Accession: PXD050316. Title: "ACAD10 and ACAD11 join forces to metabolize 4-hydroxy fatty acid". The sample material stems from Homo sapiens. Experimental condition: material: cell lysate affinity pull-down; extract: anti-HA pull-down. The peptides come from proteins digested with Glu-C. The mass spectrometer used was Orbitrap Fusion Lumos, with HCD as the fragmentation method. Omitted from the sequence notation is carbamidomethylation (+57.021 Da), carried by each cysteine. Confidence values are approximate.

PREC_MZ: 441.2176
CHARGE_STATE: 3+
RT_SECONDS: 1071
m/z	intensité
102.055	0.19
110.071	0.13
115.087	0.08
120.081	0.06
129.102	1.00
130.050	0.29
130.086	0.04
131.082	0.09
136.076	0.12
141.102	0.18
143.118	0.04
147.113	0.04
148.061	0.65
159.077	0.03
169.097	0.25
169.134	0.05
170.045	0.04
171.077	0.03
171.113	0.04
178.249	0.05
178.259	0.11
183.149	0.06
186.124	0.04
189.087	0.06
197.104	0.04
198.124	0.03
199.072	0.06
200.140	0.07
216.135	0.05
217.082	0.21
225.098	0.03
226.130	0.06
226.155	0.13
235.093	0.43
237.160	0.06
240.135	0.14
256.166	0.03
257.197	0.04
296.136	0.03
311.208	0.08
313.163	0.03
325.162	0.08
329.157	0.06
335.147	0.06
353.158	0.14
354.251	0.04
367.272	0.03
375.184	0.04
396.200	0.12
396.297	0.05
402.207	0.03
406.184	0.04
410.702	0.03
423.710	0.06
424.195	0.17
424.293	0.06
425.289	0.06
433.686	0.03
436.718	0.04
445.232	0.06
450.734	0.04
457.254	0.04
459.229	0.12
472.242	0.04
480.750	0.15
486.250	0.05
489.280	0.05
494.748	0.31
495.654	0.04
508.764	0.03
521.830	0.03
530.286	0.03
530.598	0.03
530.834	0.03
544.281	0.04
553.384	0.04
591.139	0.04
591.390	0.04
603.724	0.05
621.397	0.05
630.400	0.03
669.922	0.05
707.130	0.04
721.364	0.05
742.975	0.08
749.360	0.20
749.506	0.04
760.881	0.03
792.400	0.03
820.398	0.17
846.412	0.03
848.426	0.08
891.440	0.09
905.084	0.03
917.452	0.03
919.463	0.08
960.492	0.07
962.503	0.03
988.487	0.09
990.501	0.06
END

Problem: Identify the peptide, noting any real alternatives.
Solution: GRDKYEPAAVSE
Est. probability: 99%
Alternative assignments: none close

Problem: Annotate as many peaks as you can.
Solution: y(1) 148.061; y(2) 235.093; b(3) 329.157; b(4) 457.254; b(6) 749.360; b(6)²⁺ 375.184; b(7) 846.412; b(7)²⁺ 423.710; b(8) 917.452; b(8)²⁺ 459.229; b(9) 988.487; b(9)²⁺ 494.748; b(10)²⁺ 544.281; y(1)-H2O 130.050; y(2)-H2O 217.082; b(2)-NH3 197.104; a(6) 721.364; a(9) 960.492; internal-PAA 240.135; Imm-E 102.055; Imm-Y 136.076

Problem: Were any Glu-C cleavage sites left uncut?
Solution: No.

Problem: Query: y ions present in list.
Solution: y1 and y2.